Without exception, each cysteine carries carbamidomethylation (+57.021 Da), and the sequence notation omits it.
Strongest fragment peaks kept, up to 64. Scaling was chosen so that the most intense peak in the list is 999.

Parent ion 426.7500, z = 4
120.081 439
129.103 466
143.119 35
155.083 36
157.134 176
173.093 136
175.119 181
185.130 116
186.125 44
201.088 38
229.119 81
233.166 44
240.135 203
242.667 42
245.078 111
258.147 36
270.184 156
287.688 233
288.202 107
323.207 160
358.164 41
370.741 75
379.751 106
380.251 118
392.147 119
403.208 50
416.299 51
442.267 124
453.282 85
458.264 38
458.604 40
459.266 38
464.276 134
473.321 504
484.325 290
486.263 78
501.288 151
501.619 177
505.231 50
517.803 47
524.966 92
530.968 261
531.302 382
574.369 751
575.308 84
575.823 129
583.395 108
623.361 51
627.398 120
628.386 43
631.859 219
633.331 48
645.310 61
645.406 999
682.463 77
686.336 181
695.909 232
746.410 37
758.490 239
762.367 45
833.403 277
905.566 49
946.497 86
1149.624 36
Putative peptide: IAEKIDEFLATGKLR, probability 99%
Formula: C77H130N20O23
Precursor mass error: +5.3 ppm
Bond coverage: 14 of 14
Measured neutral mass: 1702.971 Da
Residues whose order the peaks leave open: none
Peak assignments:
- y6+, 645.406
- y5+, 574.369
- y4+, 473.321
- imm F, 120.081
- y14+++ isotope, 531.302
- y14+++, 530.968
- y7+, 758.490
- y5++, 287.688
- y12++, 695.909
- y11++, 631.859
- internal-EK-H2O, 240.135
- y1+, 175.119
- a2+, 157.134
- y6++, 323.207
- internal-AT, 173.093
- y12+++, 464.276
- b4+, 442.267
- y6-H2O+, 627.398
- internal-DEF, 392.147
- b2+, 185.130
- internal-DE, 245.078
- y2+, 288.202
- y7++, 379.751
- b8+, 946.497
- y8++, 453.282
- internal-ID, 229.119
- y7-H2O++, 370.741
- y3+, 416.299
- internal-IDEF, 505.231
- y8+, 905.566
- y9++, 517.803
- internal-GK, 186.125
- y6-NH3+, 628.386
- internal-IDE, 358.164
- internal-AE, 201.088
- internal-EK, 258.147
- y10+, 1149.624
- internal-AT-H2O, 155.083

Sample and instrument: The sample was taken from Homo sapiens. Protease used: trypsin. Fragmentation mode: HCD.